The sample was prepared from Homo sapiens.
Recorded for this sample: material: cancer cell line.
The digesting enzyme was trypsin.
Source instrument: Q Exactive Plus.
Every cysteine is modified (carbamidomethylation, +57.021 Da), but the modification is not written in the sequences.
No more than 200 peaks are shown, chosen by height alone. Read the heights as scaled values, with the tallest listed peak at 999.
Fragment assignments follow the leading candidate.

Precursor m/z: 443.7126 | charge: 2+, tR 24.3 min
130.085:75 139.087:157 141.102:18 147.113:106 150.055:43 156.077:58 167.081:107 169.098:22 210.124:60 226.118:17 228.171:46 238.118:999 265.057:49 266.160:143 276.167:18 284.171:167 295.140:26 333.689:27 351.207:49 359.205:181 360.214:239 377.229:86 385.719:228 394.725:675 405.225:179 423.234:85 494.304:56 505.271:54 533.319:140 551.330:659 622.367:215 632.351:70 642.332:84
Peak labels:
147.113	y1
284.171	y2
494.304	y4
551.330	y5
276.167	y5++
622.367	y6
360.214	y7++
265.057	b2
130.085	y1-NH3
266.160	y2-H2O
167.081	b2-H3PO4
238.118	b3-H3PO4
295.140	b4-H3PO4
505.271	b6-H3PO4
642.332	b7-H3PO4
394.725	p-H3PO4++
141.102	internal PA-CO
169.098	internal PA
226.118	internal PAG
405.225	internal GPLH
Likeliest peptide: S[+79.9663]PAGPLHK (0.99)
PTMs: phosphorylation on S1
Calculated mass: 885.4110 Da
Mass error: -0.4 ppm
Share of listed intensity explained: 76%
From protein: CCAAT/enhancer-binding protein epsilon (CEBPE, Q15744)
Peptide ends: one end was not made by the enzyme